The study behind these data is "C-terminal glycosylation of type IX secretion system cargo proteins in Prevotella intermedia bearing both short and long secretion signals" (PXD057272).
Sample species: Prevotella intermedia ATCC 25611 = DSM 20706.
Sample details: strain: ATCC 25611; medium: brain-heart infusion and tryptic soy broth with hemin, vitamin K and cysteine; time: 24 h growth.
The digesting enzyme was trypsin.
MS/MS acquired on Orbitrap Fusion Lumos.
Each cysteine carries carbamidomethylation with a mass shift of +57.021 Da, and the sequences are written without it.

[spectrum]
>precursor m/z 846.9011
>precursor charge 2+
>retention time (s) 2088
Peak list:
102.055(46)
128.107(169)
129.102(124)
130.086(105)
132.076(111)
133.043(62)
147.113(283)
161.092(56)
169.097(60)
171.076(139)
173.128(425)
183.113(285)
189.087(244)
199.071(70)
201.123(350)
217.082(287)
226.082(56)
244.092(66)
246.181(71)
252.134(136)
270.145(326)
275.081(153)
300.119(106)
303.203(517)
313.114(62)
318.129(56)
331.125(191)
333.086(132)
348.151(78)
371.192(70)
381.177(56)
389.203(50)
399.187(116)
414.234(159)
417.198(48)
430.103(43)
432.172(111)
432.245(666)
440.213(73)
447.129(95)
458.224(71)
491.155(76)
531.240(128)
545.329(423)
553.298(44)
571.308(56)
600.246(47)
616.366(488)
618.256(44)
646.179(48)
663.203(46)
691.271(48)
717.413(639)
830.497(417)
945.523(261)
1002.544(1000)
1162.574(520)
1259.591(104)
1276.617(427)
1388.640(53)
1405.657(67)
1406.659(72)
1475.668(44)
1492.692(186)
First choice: none found
Precursor neutral mass: 1691.788 Da